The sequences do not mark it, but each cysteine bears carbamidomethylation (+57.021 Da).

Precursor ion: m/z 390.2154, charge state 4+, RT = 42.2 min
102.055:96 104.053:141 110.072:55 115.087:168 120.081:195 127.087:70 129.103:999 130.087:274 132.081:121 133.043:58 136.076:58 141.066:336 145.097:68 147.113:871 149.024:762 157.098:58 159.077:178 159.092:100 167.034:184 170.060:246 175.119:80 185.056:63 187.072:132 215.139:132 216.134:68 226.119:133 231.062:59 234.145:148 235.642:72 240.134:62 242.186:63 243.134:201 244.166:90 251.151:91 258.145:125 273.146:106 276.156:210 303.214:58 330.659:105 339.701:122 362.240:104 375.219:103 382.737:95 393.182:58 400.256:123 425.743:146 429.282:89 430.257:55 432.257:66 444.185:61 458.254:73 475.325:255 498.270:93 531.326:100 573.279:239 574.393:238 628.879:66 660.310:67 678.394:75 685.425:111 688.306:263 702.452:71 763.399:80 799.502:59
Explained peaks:
120.08,immonium F
129.10,y1-H2O
130.09,y1-NH3
147.11,y1
159.08,a2
187.07,b2
216.13,y2-H2O
234.15,y2
362.24,y3
400.26,y7^2+
444.19,int. DDGR
458.25,int. GRPF
475.33,y4
574.39,y5
628.88,y11^2+
685.43,y6-NH3
702.45,y6
799.50,y7
Sequences that fit:
#1 ADDGRPFPQVIKSK (confidence 0.99)
Formula: C69H112N20O21
Theoretical neutral mass: 1556.8311 Da
Precursor mass error: +0.9 ppm
Protein: Fructose-bisphosphate aldolase A (ALDOA, P04075)
Taxon: Homo sapiens
Precursor neutral mass: 1556.832 Da
Order taken from the database: A1-D2, G4-F7

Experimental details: The analysed material came from Homo sapiens. The sample: strain: K562; material: cytoplasmic fraction; extract: total protein; method: nanoLC-MS/MS Q Exactive Plus, data-dependent. Protease: trypsin. MS/MS fragmentation: HCD.